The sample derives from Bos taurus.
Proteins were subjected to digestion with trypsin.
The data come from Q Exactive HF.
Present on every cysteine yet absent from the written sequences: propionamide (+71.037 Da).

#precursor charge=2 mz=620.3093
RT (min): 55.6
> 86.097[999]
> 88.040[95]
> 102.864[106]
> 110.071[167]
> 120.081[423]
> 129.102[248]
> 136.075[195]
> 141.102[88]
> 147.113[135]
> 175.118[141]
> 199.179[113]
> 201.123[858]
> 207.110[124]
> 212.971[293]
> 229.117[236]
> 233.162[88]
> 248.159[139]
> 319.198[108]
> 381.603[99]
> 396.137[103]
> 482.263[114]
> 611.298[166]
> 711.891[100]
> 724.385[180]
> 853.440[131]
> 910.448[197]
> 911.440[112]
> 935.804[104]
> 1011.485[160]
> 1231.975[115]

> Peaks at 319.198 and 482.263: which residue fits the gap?
The gap is 163.065, which matches tyrosine (Y), residue mass 163.063.

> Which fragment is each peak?
147.113 [y1 +K] | 248.159 [y2 +T] | 319.198 [y3 +A] | 482.263 [y4 +Y] | 611.298 [y5 +E] | 724.385 [y6 +L] | 853.440 [y7 +E] | 910.448 [y8 +G] | 1011.485 [y9 +T] | 229.117 [b2 +DL] | 129.102 [y1-H2O] | 88.040 [a1] | 201.123 [a2] | 86.097 [imm L/I] | 136.075 [imm Y]

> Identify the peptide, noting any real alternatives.
- DLTGELEYATK (0.99)

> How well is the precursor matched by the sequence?
We calculate m/z 620.3088, so the error is +0.8 ppm.

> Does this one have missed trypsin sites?
Zero.